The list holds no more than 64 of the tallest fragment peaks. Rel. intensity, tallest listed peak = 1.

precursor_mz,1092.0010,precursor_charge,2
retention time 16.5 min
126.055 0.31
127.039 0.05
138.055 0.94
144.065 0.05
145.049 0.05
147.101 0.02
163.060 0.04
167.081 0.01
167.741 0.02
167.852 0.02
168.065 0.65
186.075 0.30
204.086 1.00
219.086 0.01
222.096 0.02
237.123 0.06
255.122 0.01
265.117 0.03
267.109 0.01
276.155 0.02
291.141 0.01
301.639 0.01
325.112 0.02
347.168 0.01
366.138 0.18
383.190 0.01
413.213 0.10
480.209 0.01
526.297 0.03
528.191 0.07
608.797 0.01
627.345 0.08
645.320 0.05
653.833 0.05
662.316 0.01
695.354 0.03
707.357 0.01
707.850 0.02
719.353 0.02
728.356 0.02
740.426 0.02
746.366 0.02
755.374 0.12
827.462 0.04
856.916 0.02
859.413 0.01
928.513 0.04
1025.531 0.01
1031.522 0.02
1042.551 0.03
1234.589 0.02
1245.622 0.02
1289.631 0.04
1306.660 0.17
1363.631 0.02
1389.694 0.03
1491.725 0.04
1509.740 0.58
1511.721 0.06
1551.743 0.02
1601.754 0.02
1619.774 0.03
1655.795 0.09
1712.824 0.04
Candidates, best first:
- TYN(HexNAc2Hex2Fuc1)TSITIHEK: probable, 90%
Modifications: an N-glycan of composition HexNAc2Hex2Fuc1 on N3
Formula: C91H147N17O44
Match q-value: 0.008
Protein: Mucin-2 (Fcgbpl1, E9PVG8)
Protein positions: 1318-1328
Taxon: Mus musculus
Order taken from the database: T1-Y2, E10-K11
Fragment matches: 138.055 ox HexNAc fragment, 144.065 ox HexNAc fragment, 168.065 ox HexNAc-2H2O, 186.075 ox HexNAc-H2O, 204.086 ox HexNAc, 237.123 a2, 265.117 b2, 267.109 HE internal, 276.155 y2, 366.138 ox HexHexNAc, 413.213 y3, 480.209 b4, 526.297 y4, 528.191 ox Hex2HexNAc, 627.345 y5, 653.833 Y0^2, 662.316 b6-18, 740.426 y6, 755.374 Y1^2, 827.462 y7, 856.916 Y2^2, 928.513 y8, 1025.531 y9-17, 1031.522 b9, 1042.551 y9, 1306.660 Y0, 1509.740 Y1, 1655.795 Y1+Fuc, 1712.824 Y2

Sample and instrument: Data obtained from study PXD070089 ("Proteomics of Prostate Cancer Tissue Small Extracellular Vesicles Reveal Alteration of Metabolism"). The sample was obtained from Mus musculus. sEVs isolated by ultracentrifugation with an iodixanol cushion; urea lysis, reduction and alkylation, acetone precipitation, trypsin digestion, C18 desalting; label-free LC-MS/MS on a Q Exactive HF. Sample conditions: material: prostate tissue small extracellular vesicles; extract: ultracentrifugation with iodixanol density cushion. Digest: trypsin. Mass spectrometer Q Exactive HF, fragmentation HCD.